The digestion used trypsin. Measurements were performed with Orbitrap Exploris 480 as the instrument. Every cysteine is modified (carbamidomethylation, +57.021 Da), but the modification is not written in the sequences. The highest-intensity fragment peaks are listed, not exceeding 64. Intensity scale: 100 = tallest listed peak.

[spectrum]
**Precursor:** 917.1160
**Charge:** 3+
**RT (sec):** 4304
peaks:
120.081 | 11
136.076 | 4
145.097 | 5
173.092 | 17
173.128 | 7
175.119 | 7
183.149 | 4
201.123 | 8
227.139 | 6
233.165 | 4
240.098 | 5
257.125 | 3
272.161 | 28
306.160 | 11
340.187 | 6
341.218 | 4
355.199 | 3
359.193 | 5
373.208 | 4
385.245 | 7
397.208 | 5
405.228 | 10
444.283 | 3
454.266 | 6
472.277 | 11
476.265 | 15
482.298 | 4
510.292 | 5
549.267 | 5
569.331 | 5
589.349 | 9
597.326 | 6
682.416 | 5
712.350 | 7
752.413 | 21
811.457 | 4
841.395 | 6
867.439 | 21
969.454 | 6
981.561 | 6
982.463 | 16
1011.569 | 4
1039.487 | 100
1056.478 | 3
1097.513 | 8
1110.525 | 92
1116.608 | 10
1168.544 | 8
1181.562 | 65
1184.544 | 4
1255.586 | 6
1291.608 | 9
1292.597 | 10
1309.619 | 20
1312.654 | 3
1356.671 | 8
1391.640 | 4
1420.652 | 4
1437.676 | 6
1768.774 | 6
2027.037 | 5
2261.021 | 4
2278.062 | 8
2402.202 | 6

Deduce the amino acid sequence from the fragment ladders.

The neutral mass calculated from the precursor m/z 917.1160 and charge 3+ is 2748.326 Da.

y series, reading in from the C-terminus, initial value water plus a proton (19.018):
y1 175.119: +156.101 = R
y2 306.160: +131.041 = M
y3 405.228: +99.068 = V
y4 476.265: +71.037 = A
y5 589.349: +113.084 = L/I
y6 752.413: +163.064 = Y
y7 867.439: +115.026 = D
y8 982.463: +115.024 = D
y9 1039.487: +57.024 = G
y10 1110.525: +71.038 = A
y11 1181.562: +71.037 = A
y12 1309.619: +128.057 = Q
y13 1437.676: +128.057 = Q
y ion 1768.774: +331.098 = a gap, not read here
y ion 2278.062: +509.288 = a gap, not read here
How far from the last y ion to MH+? 471.27 = a gap, not read here

b-ion ladder, read starting at the N-terminus, from a single proton (1.007):
b2 173.092: +172.085 = perhaps A + T (order unknown)
b3 272.161: +99.069 = V
b4 385.245: +113.084 = L/I
b5 472.277: +87.032 = S
b6 569.331: +97.054 = P
b7 682.416: +113.085 = L/I
b8 811.457: +129.041 = E
b10 981.561: +170.104 = perhaps A + V, or G + L/I (order unknown)
b ion 1312.654: +331.093 = a gap, not read here

Sequence with mass gaps: {172.085}VLSPLE{170.104}{331.093}QQAAGDDYLAVMR. L stands for leucine or isoleucine, which have the same mass.

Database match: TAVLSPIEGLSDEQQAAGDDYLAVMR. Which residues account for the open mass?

TA weighs 172.085, for the gap of 172.085.
GL weighs 170.106, for the gap of 170.104.
SDE weighs 331.102, for the gap of 331.093.
Whole peptide: calculated 2748.328 Da, measured 2748.326.

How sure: 99%
Ion assignments: Imm-Y (136.076), a(2) (145.097), b(2) (173.092), LS-CO internal (173.128), y(1) (175.119), LS internal (201.123), QQ internal (257.125), b(3) (272.161), y(2) (306.160), PIE internal (340.187), b(4) (385.245), PIEG internal (397.208), y(3) (405.228), a(5) (444.283), b(5)-H2O (454.266), b(5) (472.277), y(4) (476.265), PIEGL internal (510.292), b(6) (569.331), y(5) (589.349), PIEGLS internal (597.326), b(7) (682.416), y(6) (752.413), b(8) (811.457), y(7) (867.439), b(10) (981.561), y(8) (982.463), y(9) (1039.487), y(10) (1110.525), y(11) (1181.562), y(12)-H2O (1291.608), y(12)-NH3 (1292.597), y(12) (1309.619), b(13) (1312.654), y(13)-NH3 (1420.652), y(13) (1437.676), y(16) (1768.774), y(21)-NH3 (2261.021), y(21) (2278.062)